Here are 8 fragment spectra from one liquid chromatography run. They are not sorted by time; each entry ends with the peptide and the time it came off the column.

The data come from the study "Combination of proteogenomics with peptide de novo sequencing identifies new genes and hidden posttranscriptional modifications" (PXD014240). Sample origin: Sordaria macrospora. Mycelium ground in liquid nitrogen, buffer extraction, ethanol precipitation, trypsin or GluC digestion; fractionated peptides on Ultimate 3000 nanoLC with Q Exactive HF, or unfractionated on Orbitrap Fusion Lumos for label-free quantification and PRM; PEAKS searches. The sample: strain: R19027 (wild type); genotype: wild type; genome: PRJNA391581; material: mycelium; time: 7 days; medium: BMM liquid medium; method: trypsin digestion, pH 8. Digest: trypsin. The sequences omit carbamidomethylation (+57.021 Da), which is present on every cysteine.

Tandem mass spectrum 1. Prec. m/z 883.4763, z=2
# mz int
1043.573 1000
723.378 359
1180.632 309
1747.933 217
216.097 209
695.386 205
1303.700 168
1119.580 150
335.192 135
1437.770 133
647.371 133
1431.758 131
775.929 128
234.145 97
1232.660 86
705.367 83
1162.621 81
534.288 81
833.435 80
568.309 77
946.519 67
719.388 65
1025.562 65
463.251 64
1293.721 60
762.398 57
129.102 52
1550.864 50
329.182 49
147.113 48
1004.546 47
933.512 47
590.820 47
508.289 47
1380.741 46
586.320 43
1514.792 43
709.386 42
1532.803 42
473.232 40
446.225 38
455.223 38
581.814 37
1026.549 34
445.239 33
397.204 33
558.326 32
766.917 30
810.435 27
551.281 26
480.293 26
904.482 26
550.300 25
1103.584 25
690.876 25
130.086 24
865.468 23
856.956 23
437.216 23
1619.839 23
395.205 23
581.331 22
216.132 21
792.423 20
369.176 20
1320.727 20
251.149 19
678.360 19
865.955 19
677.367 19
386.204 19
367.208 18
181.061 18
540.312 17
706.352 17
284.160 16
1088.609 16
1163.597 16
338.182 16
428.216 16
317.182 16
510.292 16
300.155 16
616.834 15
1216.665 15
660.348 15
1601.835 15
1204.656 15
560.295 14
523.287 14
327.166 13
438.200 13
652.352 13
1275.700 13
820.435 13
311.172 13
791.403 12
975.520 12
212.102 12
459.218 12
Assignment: SQLGSLHPLADLAQTSK - 99%
Assigned peaks: 147.11 [y1]; 234.15 [y2]; 335.19 [y3]; 463.25 [y4]; 534.29 [y5]; 647.37 [y6]; 762.40 [y7]; 833.44 [y8]; 946.52 [y9]; 1043.57 [y10]; 1180.63 [y11]; 590.82 [y11 2+]; 1293.72 [y12]; 1380.74 [y13]; 690.88 [y13 2+]; 1437.77 [y14]; 719.39 [y14 2+]; 1550.86 [y15]; 775.93 [y15 2+]; 216.10 [b2]; 329.18 [b3]; 386.20 [b4]; 473.23 [b5]; 586.32 [b6]; 723.38 [b7]; 820.44 [b8]; 933.51 [b9]; 1004.55 [b10]; 1119.58 [b11]; 560.30 [b11 2+]; 1232.66 [b12]; 616.83 [b12 2+]; 1303.70 [b13]; 652.35 [b13 2+]; 1431.76 [b14]; 1532.80 [b15]; 1619.84 [b16]; 129.10 [y1-H2O]; 130.09 [y1-NH3]; 216.13 [y2-H2O]; 317.18 [y3-H2O]; 445.24 [y4-H2O]; 446.23 [y4-NH3]; 1025.56 [y10-H2O]; 1026.55 [y10-NH3]; 1162.62 [y11-H2O]; 1163.60 [y11-NH3]; 581.81 [y11-H2O 2+]; 1275.70 [y12-H2O]; 311.17 [b3-H2O]; 369.18 [b4-NH3]; 455.22 [b5-H2O]; 568.31 [b6-H2O]; 705.37 [b7-H2O]; 706.35 [b7-NH3]; 1514.79 [b15-H2O]; 1601.84 [b16-H2O]; 558.33 [a6]; 695.39 [a7]; 251.15 [int LH]; 300.16 [int LAD]; 338.18 [int SLH]; 395.21 [int GSLH]; 428.22 [int DLAQ]; 510.29 [int PLADL]; 581.33 [int PLADLA]
Elution time: 49.4 minutes

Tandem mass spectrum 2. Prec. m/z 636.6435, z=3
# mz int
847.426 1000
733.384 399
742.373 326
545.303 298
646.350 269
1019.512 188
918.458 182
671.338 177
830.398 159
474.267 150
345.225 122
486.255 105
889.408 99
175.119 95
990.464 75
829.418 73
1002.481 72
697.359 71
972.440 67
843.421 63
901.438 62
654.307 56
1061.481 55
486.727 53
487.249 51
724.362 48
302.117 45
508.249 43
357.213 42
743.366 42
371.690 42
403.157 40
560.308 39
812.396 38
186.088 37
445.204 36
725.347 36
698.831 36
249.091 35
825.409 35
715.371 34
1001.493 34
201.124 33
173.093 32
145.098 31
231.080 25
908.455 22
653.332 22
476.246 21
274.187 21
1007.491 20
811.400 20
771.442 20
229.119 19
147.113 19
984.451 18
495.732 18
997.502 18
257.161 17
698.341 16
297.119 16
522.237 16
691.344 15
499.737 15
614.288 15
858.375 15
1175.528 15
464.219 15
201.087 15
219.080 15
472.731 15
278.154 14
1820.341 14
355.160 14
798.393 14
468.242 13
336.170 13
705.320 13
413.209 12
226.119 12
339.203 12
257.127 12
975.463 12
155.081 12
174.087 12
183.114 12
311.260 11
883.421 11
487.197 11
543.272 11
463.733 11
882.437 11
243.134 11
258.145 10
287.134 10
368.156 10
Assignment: KDLEGQAM(+15.99)TANSTAEAVR - 99%
Assigned peaks: 175.12 [y1]; 274.19 [y2]; 345.23 [y3]; 474.27 [y4]; 545.30 [y5]; 646.35 [y6]; 733.38 [y7]; 847.43 [y8]; 918.46 [y9]; 1019.51 [y10]; 357.21 [b3]; 486.26 [b4]; 543.27 [b5]; 671.34 [b6]; 336.17 [b6 2+]; 742.37 [b7]; 371.69 [b7 2+]; 889.41 [b8]; 445.20 [b8 2+]; 990.46 [b9]; 495.73 [b9 2+]; 1175.53 [b11]; 257.16 [y2-NH3]; 715.37 [y7-H2O]; 829.42 [y8-H2O]; 830.40 [y8-NH3]; 901.44 [y9-NH3]; 1001.49 [y10-H2O]; 1002.48 [y10-NH3]; 226.12 [b2-H2O]; 339.20 [b3-H2O]; 468.24 [b4-H2O]; 653.33 [b6-H2O]; 654.31 [b6-NH3]; 724.36 [b7-H2O]; 725.35 [b7-NH3]; 825.41 [b8-CH4SO]; 972.44 [b9-H2O]; 486.73 [b9-H2O 2+]; 145.10 [int TA-CO]; 155.08 [int TA-H2O]; 173.09 [int TA]; 186.09 [int GQ]; 201.09 [int AE]; 201.12 [int DL-CO]; 219.08 [int AM(+15.99)]; 229.12 [int DL]; 231.08 [int M(+15.99)T-H2O]; 243.13 [int LE]; 249.09 [int M(+15.99)T]; 287.13 [int TAN]
Elution time: 18.1 minutes

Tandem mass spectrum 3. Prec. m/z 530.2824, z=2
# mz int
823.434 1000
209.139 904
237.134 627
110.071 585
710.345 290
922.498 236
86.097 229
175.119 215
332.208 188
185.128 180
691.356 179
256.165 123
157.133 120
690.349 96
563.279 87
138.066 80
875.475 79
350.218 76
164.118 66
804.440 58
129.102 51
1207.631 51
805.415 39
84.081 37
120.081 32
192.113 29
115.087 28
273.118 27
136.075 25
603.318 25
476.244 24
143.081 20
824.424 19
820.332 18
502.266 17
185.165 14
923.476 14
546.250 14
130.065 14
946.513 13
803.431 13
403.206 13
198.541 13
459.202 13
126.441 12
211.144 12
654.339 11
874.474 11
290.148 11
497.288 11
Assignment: HVIFSSVDR - 99%
Assigned peaks: 175.12 [y1]; 290.15 [y2]; 476.24 [y4]; 563.28 [y5]; 710.35 [y6]; 823.43 [y7]; 922.50 [y8]; 237.13 [b2]; 350.22 [b3]; 497.29 [b4]; 273.12 [y2-NH3]; 546.25 [y5-NH3]; 805.42 [y7-H2O]; 332.21 [b3-H2O]; 209.14 [a2]; 86.10 [imm L/I]; 110.07 [imm H]; 120.08 [imm F]
Probably mixed in: LAALSTVNNR, 2+, precursor 529.80. Ions: 185.13 [b2]; 256.17 [b3]; 403.21 [y3]; 603.32 [y5]; 690.35 [y6]; 803.43 [y7]; 874.47 [y8]
Elution time: 22.7 minutes

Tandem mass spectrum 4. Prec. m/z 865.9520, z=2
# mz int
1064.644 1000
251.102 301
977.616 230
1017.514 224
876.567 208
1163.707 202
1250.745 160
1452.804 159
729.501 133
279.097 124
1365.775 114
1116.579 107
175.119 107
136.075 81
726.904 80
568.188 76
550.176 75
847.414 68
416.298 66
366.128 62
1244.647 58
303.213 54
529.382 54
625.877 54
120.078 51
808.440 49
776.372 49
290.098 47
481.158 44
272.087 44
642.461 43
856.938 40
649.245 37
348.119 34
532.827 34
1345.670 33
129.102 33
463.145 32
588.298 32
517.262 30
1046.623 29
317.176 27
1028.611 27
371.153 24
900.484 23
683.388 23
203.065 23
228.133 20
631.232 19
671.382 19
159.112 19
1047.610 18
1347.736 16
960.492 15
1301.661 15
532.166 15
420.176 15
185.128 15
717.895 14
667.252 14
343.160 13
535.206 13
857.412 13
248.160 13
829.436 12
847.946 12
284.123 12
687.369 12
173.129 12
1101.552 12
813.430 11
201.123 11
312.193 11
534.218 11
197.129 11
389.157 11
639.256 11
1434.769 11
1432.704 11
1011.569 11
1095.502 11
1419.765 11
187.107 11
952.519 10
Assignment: DYSDSVSTFSLLLKR - 99%
Assigned peaks: 175.12 [y1]; 303.21 [y2]; 416.30 [y3]; 529.38 [y4]; 642.46 [y5]; 729.50 [y6]; 876.57 [y7]; 977.62 [y8]; 1064.64 [y9]; 532.83 [y9 2+]; 1163.71 [y10]; 1250.75 [y11]; 625.88 [y11 2+]; 1365.78 [y12]; 683.39 [y12 2+]; 1452.80 [y13]; 726.90 [y13 2+]; 808.44 [y14 2+]; 279.10 [b2]; 366.13 [b3]; 481.16 [b4]; 568.19 [b5]; 667.25 [b6]; 1046.62 [y9-H2O]; 1047.61 [y9-NH3]; 717.90 [y13-H2O 2+]; 348.12 [b3-H2O]; 463.15 [b4-H2O]; 550.18 [b5-H2O]; 649.25 [b6-H2O]; 251.10 [a2]; 856.94 [precursor-H2O 2+]; 159.11 [int SV-CO]; 173.13 [int SL-CO]; 187.11 [int SV]; 201.12 [int SL]; 203.07 [int SD]; 272.09 [int SDS-H2O]; 290.10 [int SDS]; 120.08 [imm F]; 136.08 [imm Y]
Probably mixed in: LANSTQVGLAGYFFSR, 2+, precursor 865.95. Ions: 185.13 [b2]; 776.37 [y6]; 847.41 [y7]; 960.49 [y8]; 1017.51 [y9]; 1116.58 [y10]; 1244.65 [y11]
Elution time: 73.5 minutes

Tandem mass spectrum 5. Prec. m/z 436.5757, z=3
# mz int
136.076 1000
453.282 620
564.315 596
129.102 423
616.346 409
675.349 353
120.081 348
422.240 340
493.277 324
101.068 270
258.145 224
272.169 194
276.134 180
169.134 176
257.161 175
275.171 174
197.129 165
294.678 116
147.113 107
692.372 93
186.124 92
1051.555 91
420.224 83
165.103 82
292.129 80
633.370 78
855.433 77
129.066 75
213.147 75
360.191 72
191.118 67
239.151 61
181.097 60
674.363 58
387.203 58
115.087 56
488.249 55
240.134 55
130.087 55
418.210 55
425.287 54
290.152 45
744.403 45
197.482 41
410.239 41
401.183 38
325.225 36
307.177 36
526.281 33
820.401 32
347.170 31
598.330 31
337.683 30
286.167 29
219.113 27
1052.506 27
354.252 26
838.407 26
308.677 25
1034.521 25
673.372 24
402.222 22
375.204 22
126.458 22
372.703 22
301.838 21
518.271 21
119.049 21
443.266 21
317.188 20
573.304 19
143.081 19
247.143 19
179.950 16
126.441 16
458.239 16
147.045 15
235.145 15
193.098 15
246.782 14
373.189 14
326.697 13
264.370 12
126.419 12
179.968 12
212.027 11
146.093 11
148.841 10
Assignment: AGKPVYQAAFQK - 99%
Assigned peaks: 147.11 [y1]; 275.17 [y2]; 422.24 [y3]; 493.28 [y4]; 247.14 [y4 2+]; 564.32 [y5]; 692.37 [y6]; 855.43 [y7]; 1051.56 [y9]; 526.28 [y9 2+]; 129.07 [b2]; 257.16 [b3]; 453.28 [b5]; 616.35 [b6]; 308.68 [b6 2+]; 744.40 [b7]; 372.70 [b7 2+]; 129.10 [y1-H2O]; 130.09 [y1-NH3]; 258.15 [y2-NH3]; 675.35 [y6-NH3]; 838.41 [y7-NH3]; 1034.52 [y9-NH3]; 239.15 [b3-H2O]; 240.13 [b3-NH3]; 598.33 [b6-H2O]; 425.29 [a5]; 115.09 [int AA-CO]; 143.08 [int AA]; 169.13 [int PV-CO]; 186.12 [int GK]; 191.12 [int AF-CO]; 197.13 [int PV]; 219.11 [int AF]; 276.13 [int FQ]; 290.15 [int AAF]; 292.13 [int YQ]; 325.23 [int KPV]; 347.17 [int AFQ]; 360.19 [int PVY]; 418.21 [int QAAF]; 488.25 [int PVYQ]; 120.08 [imm F]; 136.08 [imm Y]
Elution time: 17.7 minutes

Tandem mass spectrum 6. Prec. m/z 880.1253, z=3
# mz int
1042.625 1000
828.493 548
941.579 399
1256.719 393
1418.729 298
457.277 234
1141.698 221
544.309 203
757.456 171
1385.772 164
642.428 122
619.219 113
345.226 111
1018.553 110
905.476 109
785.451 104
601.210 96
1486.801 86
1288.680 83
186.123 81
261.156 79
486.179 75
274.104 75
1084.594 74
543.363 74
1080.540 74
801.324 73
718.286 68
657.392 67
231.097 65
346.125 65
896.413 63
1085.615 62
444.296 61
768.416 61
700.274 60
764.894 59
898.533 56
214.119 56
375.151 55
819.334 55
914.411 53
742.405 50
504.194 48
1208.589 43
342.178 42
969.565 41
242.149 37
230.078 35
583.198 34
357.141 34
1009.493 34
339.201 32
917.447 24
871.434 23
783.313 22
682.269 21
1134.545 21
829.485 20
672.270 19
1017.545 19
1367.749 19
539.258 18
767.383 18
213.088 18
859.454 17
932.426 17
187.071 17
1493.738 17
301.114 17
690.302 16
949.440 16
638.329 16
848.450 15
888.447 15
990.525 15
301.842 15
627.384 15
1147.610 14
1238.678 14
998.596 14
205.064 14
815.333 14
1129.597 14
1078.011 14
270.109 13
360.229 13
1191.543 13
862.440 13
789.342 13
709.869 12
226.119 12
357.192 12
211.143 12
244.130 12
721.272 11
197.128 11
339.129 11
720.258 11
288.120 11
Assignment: GLTNKLDYIQGM(+15.99)GFDAIQISPVNK - 99%
Assigned peaks: 261.16 [y2]; 360.23 [y3]; 457.28 [y4]; 544.31 [y5]; 657.39 [y6]; 785.45 [y7]; 898.53 [y8]; 969.57 [y9]; 1084.59 [y10]; 1288.68 [y12]; 627.38 [b6]; 742.41 [b7]; 905.48 [b8]; 1018.55 [b9]; 244.13 [y2-NH3]; 768.42 [y7-NH3]; 888.45 [b8-NH3]; 1129.60 [b10-NH3]
Probably mixed in: SGETEDVTIADVVVGIR, 2+, precursor 880.46. Ions: 274.10 [b3]; 345.23 [y3]; 375.15 [b4]; 444.30 [y4]; 504.19 [b5]; 543.36 [y5]; 619.22 [b6]; 642.43 [y6]; 718.29 [b7]; 757.46 [y7]; 819.33 [b8]; 828.49 [y8]; 941.58 [y9]; 1042.63 [y10]; 1141.70 [y11]; 1256.72 [y12]; 1486.80 [y14]
Elution time: 76.0 minutes

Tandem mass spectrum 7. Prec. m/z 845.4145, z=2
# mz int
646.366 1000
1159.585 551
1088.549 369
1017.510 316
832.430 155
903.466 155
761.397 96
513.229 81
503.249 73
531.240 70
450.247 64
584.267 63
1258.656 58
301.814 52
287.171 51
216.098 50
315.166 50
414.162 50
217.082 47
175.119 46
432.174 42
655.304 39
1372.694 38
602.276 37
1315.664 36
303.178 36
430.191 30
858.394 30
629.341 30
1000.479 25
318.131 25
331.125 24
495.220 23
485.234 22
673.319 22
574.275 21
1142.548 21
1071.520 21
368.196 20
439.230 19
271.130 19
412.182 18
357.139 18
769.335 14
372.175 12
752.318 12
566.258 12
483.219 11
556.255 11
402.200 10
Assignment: TDTGGVAANAADPVFQR - 99%
Assigned peaks: 175.12 [y1]; 303.18 [y2]; 450.25 [y3]; 646.37 [y5]; 761.40 [y6]; 832.43 [y7]; 903.47 [y8]; 1017.51 [y9]; 1088.55 [y10]; 1159.59 [y11]; 1258.66 [y12]; 1315.66 [y13]; 1372.69 [y14]; 217.08 [b2]; 318.13 [b3]; 432.17 [b5]; 531.24 [b6]; 602.28 [b7]; 673.32 [b8]; 858.39 [b10]; 629.34 [y5-NH3]; 1000.48 [y9-NH3]; 1071.52 [y10-NH3]; 1142.55 [y11-NH3]; 357.14 [b4-H2O]; 414.16 [b5-H2O]; 513.23 [b6-H2O]; 584.27 [b7-H2O]; 655.30 [b8-H2O]; 503.25 [a6]; 216.10 [int TGG]; 315.17 [int TGGV]; 331.13 [int DTGG]
Elution time: 43.0 minutes

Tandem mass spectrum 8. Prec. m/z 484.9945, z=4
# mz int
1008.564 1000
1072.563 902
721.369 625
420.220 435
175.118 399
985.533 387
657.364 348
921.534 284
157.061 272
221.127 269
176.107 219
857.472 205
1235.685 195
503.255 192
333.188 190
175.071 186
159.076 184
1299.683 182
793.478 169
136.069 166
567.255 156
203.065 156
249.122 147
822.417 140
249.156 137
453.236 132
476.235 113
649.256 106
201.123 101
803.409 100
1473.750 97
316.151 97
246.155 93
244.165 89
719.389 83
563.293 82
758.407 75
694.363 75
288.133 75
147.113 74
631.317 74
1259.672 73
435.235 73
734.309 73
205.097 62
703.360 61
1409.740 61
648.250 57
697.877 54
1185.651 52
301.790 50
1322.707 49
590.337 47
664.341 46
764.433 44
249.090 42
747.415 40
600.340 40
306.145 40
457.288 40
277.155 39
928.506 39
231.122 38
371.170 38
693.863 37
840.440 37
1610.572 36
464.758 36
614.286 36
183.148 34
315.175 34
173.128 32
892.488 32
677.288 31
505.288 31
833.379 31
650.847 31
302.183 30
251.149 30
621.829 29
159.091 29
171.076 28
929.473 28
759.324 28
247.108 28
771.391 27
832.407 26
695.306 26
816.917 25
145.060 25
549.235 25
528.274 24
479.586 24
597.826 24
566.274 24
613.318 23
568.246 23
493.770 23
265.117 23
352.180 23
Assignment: SAFGTSSGGLSGAPM(+15.99)RPGKR - 90%
Assigned peaks: 175.12 [y1]; 457.29 [y4]; 857.47 [y7]; 928.51 [y8]; 464.76 [y8 2+]; 985.53 [y9]; 1072.56 [y10]; 1185.65 [y11]; 621.83 [y12 2+]; 1299.68 [y13]; 693.86 [y14 2+]; 1473.75 [y15]; 159.08 [b2]; 306.15 [b3]; 695.31 [b8]; 793.48 [y7-CH4SO]; 840.44 [y7-NH3]; 921.53 [y9-CH4SO]; 1008.56 [y10-CH4SO]; 528.27 [y10-NH3 2+]; 613.32 [y12-NH3 2+]; 1235.69 [y13-CH4SO]; 288.13 [b3-H2O]; 677.29 [b8-H2O]; 734.31 [b9-H2O]
Probably mixed in: SDLYTVKHGQLQM(+15.99)SSAR, 4+, precursor 484.99. Ions: 203.07 [b2]; 246.16 [y2]; 316.15 [b3]; 333.19 [y3]; 420.22 [y4]; 567.26 [y5]
Elution time: 16.3 minutes